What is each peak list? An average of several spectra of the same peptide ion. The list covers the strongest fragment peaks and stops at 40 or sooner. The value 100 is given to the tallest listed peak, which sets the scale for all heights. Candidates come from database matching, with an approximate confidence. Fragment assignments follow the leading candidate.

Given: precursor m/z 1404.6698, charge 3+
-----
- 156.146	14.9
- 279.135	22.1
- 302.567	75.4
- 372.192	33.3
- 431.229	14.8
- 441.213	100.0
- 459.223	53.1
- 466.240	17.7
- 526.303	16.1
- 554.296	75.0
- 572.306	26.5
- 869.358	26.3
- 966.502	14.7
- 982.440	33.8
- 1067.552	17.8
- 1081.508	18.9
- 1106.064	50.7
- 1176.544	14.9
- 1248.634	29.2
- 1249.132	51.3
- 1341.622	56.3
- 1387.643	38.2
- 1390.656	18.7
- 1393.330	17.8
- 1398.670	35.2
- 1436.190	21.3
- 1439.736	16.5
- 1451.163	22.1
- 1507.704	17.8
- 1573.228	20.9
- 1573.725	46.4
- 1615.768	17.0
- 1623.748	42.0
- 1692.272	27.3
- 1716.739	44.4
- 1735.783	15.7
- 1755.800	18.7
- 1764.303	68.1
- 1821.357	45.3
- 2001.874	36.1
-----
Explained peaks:
466.240 → y3
869.358 → y6
982.440 → y7
1081.508 → y8
1341.622 → y10
1716.739 → y13
2001.874 → y16
1451.163 → y24++
1507.704 → y25++
1573.228 → y26++
1623.748 → y27++
1692.272 → y28++
1735.783 → y29++
1764.303 → y30++
372.192 → b3
459.223 → b4
572.306 → b5
966.502 → b9
1067.552 → b10
1439.736 → b13
1106.064 → b20++
1248.634 → b23++
1436.190 → b26++
1615.768 → b29++
1755.800 → y30-NH3++
441.213 → b4-H2O
554.296 → b5-H2O
431.229 → a4
1398.670 → precursor-H2O+++
1249.132 → b23++ iso1
1573.725 → y26++ iso1
Candidate sequences: {"Q[Gln->pyro-Glu]FLSLIGSHTMLQTTANRLDGLDC[Carbamidomethyl]TNPYVIC[Carbamidomethyl]NEQYR": "firm"}
Modified residues: cyclisation to pyroglutamate on Q1, carbamidomethylation on C24 and carbamidomethylation on C31; Formula: C181H283N51O59S3; Monoisotopic mass: 4210.9874 Da; Intensity explained: 80%

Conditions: Sample source (organism): Escherichia coli. Peptide fragmentation: HCD.